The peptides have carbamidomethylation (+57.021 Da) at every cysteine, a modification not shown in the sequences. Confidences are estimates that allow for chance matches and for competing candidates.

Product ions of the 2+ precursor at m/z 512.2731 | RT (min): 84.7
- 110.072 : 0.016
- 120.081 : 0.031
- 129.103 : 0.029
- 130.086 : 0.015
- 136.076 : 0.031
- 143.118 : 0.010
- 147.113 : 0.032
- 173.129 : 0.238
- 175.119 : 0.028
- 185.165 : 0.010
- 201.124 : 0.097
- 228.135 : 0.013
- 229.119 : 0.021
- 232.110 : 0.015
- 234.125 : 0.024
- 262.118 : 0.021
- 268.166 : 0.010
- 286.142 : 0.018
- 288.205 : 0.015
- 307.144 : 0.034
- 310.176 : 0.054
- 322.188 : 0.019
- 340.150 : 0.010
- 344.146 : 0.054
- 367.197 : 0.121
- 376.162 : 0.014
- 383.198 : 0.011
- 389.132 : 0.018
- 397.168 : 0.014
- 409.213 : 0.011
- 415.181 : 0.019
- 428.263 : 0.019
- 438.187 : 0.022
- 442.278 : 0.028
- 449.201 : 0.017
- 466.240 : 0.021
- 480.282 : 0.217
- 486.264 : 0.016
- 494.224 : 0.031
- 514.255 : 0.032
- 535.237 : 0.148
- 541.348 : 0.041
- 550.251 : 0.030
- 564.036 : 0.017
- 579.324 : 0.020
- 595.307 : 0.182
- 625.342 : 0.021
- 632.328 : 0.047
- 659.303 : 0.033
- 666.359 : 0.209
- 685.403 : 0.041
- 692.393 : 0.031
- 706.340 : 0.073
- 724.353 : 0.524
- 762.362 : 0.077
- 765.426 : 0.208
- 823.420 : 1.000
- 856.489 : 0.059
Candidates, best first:
  SLVEDLGYK (confidence 99%)
Formula: C46H74N10O16
Calculated monoisotopic mass: 1022.5284 Da
Matched intensity: 65%
Bond coverage: 7 of 8
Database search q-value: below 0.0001
Residues the ladder does not order: S1-L2
Ion assignments: y1 at 147.113, y2 at 310.176, y3 at 367.197, y4 at 480.282, y5 at 595.307, y6 at 724.353, y7 at 823.420, b2 at 201.124, y1-H2O at 129.103, y1-NH3 at 130.086, y6-H2O at 706.340, a2 at 173.129, internal VE at 229.119, internal DLG at 286.142, internal VED at 344.146, internal EDLG at 415.181, internal DLGY at 449.201, imm. Y at 136.076

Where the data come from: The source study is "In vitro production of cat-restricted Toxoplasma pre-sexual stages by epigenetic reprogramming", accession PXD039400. The study covers Homo sapiens and Toxoplasma gondii RH. Sample conditions: strain: RH AP2XII-1 mAID / AP2XI-2 mAID; material: infected human foreskin fibroblast cells; genotype: AP2XII-1 and AP2XI-2 conditional double knockdown (auxin-inducible degron); treatment: indole-3-acetic acid (AP2 depletion); time: 48 h; medium: DMEM with 10% fetal bovine serum. enzyme=trypsin. Spectra were acquired on Q Exactive HF.